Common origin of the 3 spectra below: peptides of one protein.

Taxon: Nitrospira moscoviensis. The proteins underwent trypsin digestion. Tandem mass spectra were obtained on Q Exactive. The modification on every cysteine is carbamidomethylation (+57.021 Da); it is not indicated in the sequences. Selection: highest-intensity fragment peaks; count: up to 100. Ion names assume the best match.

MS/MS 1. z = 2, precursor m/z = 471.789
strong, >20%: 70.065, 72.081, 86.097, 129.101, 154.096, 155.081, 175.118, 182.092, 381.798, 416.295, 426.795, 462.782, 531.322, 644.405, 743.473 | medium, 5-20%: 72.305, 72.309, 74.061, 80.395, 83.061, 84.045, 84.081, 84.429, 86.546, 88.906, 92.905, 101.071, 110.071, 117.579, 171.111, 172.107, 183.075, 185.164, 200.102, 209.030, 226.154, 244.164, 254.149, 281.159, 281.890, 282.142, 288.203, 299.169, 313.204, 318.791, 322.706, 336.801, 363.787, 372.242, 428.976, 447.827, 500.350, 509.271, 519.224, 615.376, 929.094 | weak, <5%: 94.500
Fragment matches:
y1 +R	175.118
y2 +L	288.203
y3 +K	416.295
y4 +D	531.322
y5 +I	644.405
y5(2+)	322.706
y6 +V	743.473
y6(2+)	372.242
b2 +QA	200.102
b3 +V	299.169
b2-H2O	182.092
b2-NH3	183.075
b3-H2O	281.159
b3-NH3	282.142
b5-H2O	509.271
a1	101.071
a2	172.107
parent-H2O(2+)	462.782
int. AV	171.111
V immonium	72.081
Q-NH3 immonium	84.045
K-NH3 immonium	84.081
L/I immonium	86.097
Sequence: QAVIDKLR (confident, 99%)

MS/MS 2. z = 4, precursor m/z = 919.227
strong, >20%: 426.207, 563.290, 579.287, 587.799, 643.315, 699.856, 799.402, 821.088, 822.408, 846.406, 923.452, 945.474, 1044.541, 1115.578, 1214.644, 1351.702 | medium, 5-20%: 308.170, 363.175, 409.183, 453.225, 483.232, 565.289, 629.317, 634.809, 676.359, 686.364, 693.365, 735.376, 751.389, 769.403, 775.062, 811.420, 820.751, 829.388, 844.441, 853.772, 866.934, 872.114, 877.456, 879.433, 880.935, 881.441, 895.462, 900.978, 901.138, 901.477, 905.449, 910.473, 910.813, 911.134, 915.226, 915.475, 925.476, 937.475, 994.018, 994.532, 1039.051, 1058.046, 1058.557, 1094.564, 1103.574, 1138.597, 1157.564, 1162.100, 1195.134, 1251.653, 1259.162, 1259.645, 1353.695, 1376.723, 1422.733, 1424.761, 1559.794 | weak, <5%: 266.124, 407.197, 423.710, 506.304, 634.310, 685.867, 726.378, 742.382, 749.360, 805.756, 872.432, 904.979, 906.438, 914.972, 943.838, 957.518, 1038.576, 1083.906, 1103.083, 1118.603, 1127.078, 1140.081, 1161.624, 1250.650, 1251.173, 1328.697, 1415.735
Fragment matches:
y5	563.290
y7 +GE	749.360
y8 +P	846.406
y8(2+)	423.710
y9 +V	945.474
y10 +V	1044.541
y11 +A	1115.578
y12 +V	1214.644
y13 +H	1351.702
y13(2+)	676.359
y14 +A	1422.733
y15 +H	1559.794
y16(2+) +Q	844.441
y17(2+) +L	900.978
y18(2+) +L	957.518
y19(2+) +Y	1039.051
y20(2+) +Q	1103.083
y21(2+) +A	1138.597
y22(2+) +L	1195.134
y23(2+) +Q	1259.162
b4	426.207
b5 +G	483.232
b7 +PI	693.365
b8 +E	822.408
b9 +T	923.452
b11 +PH	1157.564
b11(2+)	579.287
b12(2+) +Q	643.315
b13(2+) +L	699.856
b14(2+) +A	735.376
b15(2+) +Q	799.402
b16(2+) +Y	880.935
b17(2+) +L	937.475
b18(2+) +L	994.018
b19(2+) +Q	1058.046
b20(3+) +H	751.389
b21(2+) +A	1162.100
b21(3+)	775.062
b22(3+) +H	820.751
b23(3+) +V	853.772
b24(3+) +A	877.456
b25(3+) +V	910.473
y8-NH3	829.388
y20-NH3(2+)	1094.564
y23-NH3(2+)	1250.650
b4-NH3	409.183
b9-H2O	905.449
b9-NH3	906.438
b9-H2O(2+)	453.225
b12-H2O(2+)	634.310
b12-NH3(2+)	634.809
b14-H2O(2+)	726.378
b16-NH3(2+)	872.432
a9	895.462
parent-NH3(4+)	914.972
int. HQ	266.124
int. AHV	308.170
int. PHQ	363.175
b22(3+)+i	821.088
b16(2+)+i	881.441
y17(2+)+i	901.477
b25(3+)+i	910.813
parent-NH3(4+)+i	915.226
parent-NH3(4+)+2i	915.475
b19(2+)+i	1058.557
Sequence: RGPDGPIETPHQLAQYLLQHAHVAVVPGEPFGSR (confident, 99%)

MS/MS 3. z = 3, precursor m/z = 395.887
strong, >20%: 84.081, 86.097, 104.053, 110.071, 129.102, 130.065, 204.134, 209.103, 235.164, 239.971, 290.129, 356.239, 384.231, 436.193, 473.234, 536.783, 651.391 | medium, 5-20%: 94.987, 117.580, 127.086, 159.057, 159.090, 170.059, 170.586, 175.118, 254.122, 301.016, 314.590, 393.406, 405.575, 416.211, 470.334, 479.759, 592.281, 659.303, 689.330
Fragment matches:
y1 +R	175.118
y3 +TC	436.193
y5 +GV	592.281
y6 +P	689.330
y8(2+) +RI	479.759
y9(2+) +N	536.783
b3 +LNR	384.231
b6 +IPG	651.391
a3	356.239
L/I immonium	86.097
Sequence: LNRIPGVTCR (confident, 99%)

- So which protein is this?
  Aminotransferase (aspC, A0A0K2GBZ8).

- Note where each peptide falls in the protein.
  QAVIDKLR (74-81), LNRIPGVTCR (307-316), RGPDGPIETPHQLAQYLLQHAHVAVVPGEPFGSR (335-368).

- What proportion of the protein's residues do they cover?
  The coverage comes to 52 of 398 residues, or 13%.